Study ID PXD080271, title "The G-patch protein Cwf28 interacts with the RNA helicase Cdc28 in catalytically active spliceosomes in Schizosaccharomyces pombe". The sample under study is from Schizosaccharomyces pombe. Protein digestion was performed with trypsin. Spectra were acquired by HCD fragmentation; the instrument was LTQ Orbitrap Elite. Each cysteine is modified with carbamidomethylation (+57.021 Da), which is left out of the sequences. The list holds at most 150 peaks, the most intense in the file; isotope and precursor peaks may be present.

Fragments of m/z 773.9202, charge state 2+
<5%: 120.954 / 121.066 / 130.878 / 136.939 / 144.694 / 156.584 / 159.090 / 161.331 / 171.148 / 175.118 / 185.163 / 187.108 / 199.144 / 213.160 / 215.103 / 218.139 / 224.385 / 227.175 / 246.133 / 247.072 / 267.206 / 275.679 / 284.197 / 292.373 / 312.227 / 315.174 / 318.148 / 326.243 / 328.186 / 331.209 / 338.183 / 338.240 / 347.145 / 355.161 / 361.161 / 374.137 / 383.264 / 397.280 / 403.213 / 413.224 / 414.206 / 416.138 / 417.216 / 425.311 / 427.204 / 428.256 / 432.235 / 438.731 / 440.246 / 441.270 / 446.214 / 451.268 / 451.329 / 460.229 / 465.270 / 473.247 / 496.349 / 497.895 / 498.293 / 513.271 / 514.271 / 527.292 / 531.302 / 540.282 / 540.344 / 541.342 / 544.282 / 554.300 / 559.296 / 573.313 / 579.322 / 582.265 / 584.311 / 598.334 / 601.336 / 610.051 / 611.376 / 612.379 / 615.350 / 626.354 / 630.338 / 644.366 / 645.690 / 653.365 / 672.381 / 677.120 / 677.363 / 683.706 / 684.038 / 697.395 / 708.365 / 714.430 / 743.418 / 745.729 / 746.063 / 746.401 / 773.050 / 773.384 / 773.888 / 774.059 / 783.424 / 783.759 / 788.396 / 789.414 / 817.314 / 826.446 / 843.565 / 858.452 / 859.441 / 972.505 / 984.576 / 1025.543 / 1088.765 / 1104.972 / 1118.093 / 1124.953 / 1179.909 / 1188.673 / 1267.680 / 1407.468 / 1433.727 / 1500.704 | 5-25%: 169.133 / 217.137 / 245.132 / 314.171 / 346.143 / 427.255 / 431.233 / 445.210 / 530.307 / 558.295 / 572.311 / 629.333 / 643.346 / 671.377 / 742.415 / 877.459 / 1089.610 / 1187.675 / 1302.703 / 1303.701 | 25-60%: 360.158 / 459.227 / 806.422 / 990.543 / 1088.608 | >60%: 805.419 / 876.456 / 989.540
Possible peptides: {"LMDVVLAPEQIYR": "99%"}
Error: +2.2 ppm
Share of listed intensity explained: 85%
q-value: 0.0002
Protein match: Pre-mRNA-splicing factor cwf10 (cwf10, O94316)
Location: 805-817
Taxon: Schizosaccharomyces pombe
Precursor neutral mass: 1545.826 Da
Peak labels:
- y1, 175.118
- y2, 338.183
- y3, 451.268
- y4, 579.322
- y5, 708.365
- y6, 805.419
- y6++, 403.213
- y7, 876.456
- y7++, 438.731
- y8, 989.540
- y9, 1088.608
- y10, 1187.675
- y11, 1302.703
- b2, 245.132
- b3, 360.158
- b4, 459.227
- b5, 558.295
- b6, 671.377
- b7, 742.415
- y6-NH3, 788.396
- y7-H2O, 858.452
- y8-NH3, 972.505
- y11-NH3++, 643.346
- b5-H2O, 540.282
- b6-H2O, 653.365
- a2, 217.137
- a4, 431.233
- int. VV-CO, 171.148
- int. VL-CO, 185.163
- int. DV-CO, 187.108
- int. VV, 199.144
- int. VL, 213.160
- int. DV, 215.103
- int. MD, 247.072
- int. VLA, 284.197
- int. VVL, 312.227
- int. DVV, 314.171
- int. MDV, 346.143
- int. PEQ, 355.161
- int. VVLA, 383.264
- int. DVVL, 427.255
- int. MDVV, 445.210
- a2 iso1, 218.139
- b2 iso1, 246.133
- int. DVV iso1, 315.174
- int. MDV iso1, 347.145
- b3 iso1, 361.161
- int. DVVL iso1, 428.256
- a4 iso1, 432.235
- int. MDVV iso1, 446.214
- b4 iso1, 460.229
- b5 iso1, 559.296
- b6 iso1, 672.381
- b7 iso1, 743.418
- y6 iso1, 806.422
- y7 iso1, 877.459
- y8 iso1, 990.543
- y9 iso1, 1089.610
- y10 iso1, 1188.673
- y11 iso1, 1303.701